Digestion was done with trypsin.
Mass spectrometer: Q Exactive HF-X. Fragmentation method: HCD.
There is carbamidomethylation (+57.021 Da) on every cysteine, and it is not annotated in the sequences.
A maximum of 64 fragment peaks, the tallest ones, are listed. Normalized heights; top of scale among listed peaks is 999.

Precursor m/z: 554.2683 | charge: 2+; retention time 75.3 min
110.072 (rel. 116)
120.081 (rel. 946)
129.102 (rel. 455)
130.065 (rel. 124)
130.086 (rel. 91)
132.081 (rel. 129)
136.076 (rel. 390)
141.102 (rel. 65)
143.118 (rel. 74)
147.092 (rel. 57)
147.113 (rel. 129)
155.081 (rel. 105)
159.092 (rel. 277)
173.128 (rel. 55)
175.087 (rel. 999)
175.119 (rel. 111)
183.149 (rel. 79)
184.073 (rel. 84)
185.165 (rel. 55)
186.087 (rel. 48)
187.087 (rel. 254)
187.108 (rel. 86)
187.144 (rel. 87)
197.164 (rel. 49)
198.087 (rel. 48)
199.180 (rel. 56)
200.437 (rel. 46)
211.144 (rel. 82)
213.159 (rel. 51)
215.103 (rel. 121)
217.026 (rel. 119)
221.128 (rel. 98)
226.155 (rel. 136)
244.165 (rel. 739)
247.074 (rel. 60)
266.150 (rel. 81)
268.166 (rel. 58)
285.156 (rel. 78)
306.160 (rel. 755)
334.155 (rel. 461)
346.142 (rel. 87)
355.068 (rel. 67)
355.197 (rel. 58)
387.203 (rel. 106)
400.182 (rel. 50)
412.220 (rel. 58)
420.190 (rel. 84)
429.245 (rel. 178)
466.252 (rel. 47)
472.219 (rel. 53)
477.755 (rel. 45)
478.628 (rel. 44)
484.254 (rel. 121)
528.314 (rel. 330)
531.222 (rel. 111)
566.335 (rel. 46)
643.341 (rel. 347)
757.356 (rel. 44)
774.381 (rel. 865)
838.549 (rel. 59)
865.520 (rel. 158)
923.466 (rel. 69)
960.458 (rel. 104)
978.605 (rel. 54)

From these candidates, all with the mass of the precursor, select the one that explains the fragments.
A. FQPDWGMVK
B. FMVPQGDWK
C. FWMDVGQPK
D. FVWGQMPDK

FWMDVGQPK, choice C.

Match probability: 99%
Annotated peaks: Imm-F at 120.081 | y7+ at 774.381 | a2+ at 306.160 | y2+ at 244.165 | b2+ at 334.155 | y1-H2O+ at 129.102 | y6+ at 643.341 | y5+ at 528.314 | Imm-W at 159.092 | y4+ at 429.245 | y2-H2O+ at 226.155 | y1+ at 147.113 | DV internal at 215.103 | y8+ at 960.458 | y1-NH3+ at 130.086 | MDV internal at 346.142 | DV-CO internal at 187.108 | VGQ internal at 285.156 | MD internal at 247.074 | y3-NH3+ at 355.197 | y4-NH3+ at 412.220 | y8-NH3++ at 472.219 | DVGQ internal at 400.182 | GQ internal at 186.087 | y7-NH3+ at 757.356